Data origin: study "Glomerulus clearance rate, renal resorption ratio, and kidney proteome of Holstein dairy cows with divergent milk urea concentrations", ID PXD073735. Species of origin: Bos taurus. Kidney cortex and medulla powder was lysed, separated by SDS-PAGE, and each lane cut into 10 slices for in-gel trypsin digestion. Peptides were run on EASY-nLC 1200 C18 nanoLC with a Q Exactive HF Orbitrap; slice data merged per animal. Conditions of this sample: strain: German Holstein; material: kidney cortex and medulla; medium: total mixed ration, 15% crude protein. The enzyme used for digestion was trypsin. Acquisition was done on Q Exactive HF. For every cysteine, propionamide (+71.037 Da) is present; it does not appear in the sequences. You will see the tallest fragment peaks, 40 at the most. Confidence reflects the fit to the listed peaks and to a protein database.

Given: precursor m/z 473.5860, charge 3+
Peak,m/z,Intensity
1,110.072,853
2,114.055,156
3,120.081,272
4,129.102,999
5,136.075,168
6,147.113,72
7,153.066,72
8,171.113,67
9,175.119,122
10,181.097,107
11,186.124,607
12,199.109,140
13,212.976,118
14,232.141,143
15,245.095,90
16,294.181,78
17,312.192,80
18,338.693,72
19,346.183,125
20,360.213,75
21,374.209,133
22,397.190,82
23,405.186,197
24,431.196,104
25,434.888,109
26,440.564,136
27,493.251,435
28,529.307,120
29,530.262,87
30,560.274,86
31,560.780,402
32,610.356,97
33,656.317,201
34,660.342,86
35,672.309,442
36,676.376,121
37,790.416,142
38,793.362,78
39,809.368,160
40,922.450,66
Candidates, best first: {"VPM(+15.99)SVVNFERPK": 0.90}
Monoisotopic mass: 1417.7388 Da
Error: -1.8 ppm
From protein: Large ribosomal subunit protein bL9m (MRPL9, Q2TBK2)
Location: 233-244
Species: Bos taurus
Precursor neutral mass: 1417.736 Da
Fragment assignments:
120.081: immonium F
129.102: y_1-H2O
147.113: y_1
338.693: y_5++
431.196: b_4
440.564: y_11+++
529.307: y_4
530.262: b_5
660.342: y_11++
676.376: y_5
790.416: y_6